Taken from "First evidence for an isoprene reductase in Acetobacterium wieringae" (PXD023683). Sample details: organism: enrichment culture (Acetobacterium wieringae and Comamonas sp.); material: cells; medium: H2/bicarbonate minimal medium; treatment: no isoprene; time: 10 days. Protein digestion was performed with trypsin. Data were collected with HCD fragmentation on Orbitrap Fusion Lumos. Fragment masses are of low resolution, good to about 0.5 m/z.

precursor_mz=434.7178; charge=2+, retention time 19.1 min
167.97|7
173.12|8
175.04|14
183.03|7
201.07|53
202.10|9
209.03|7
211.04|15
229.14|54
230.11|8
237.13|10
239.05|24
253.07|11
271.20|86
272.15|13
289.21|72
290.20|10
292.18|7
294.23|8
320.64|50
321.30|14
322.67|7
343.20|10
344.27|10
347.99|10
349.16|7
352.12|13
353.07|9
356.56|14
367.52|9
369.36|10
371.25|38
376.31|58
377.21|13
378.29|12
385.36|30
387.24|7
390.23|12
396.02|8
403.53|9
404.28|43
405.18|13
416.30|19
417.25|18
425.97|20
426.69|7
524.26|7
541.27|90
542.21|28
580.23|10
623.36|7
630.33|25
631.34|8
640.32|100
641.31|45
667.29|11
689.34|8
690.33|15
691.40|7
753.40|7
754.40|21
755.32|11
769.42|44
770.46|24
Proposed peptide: VEVHDNR [0.99]
Modified residues: none
Matched intensity: 60%
Bond coverage: 6 of 6
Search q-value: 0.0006
Fragment assignments:
640.32,y(5)
541.27,y(4)
271.20,y(2)-18 or y(4)^2
289.21,y(2)
229.14,b(2)
201.07,a(2)
320.64,y(5)^2
641.31,y(5) iso1
769.42,y(6)
404.28,y(3)
385.36,y(6)^2
542.21,y(4) iso1
770.46,y(6) iso1
425.97,precursor-18^2
211.04,b(2)-18
175.04,y(1)
405.18,y(3) iso1
580.23,b(5)
387.24,y(3)-17
524.26,y(4)-17
623.36,y(5)-17